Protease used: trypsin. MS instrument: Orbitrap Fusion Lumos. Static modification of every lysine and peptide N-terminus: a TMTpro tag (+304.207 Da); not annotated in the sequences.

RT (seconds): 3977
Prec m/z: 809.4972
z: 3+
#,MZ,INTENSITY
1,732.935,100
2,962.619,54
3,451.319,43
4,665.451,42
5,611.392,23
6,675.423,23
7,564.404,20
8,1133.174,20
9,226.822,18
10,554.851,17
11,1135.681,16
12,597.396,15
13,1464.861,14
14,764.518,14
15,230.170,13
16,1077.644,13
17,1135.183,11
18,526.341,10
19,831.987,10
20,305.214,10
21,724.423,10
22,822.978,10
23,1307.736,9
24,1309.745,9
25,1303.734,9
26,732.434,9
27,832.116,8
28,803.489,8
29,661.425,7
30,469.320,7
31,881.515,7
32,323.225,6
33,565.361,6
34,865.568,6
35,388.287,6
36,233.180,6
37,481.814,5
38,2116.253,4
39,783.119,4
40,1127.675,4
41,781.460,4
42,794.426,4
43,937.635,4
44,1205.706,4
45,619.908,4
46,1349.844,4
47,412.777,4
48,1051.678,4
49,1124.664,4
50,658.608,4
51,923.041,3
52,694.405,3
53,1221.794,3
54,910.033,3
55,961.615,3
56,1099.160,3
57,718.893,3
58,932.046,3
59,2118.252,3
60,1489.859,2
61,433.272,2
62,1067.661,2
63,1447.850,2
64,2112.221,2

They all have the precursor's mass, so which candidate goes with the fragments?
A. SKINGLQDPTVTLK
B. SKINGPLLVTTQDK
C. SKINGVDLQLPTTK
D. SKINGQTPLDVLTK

The answer is A.

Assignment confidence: near certain
Peak identities: 305.21 -> cleaved tag; 412.78 -> b2(2+); 451.32 -> y1; 469.32 -> b3(2+); 481.81 -> y6(2+); 526.34 -> b4(2+); 554.85 -> b5(2+); 564.40 -> y2; 611.39 -> b6(2+); 665.45 -> y3; 675.42 -> b7(2+); 724.42 -> b8-NH3(2+); 732.94 -> b8(2+); 764.52 -> y4; 781.46 -> b9(2+); 803.49 -> parent-H2O(3+); 822.98 -> b10-H2O(2+); 831.99 -> b10(2+); 865.57 -> y5; 881.52 -> b11(2+); 923.04 -> b12-H2O(2+); 932.05 -> b12(2+); 937.64 -> b3; 962.62 -> y6; 1051.68 -> b4; 1077.64 -> y7; 1205.71 -> y8; 1349.84 -> b7; 1447.85 -> b8-NH3; 1464.86 -> b8; 1489.86 -> y11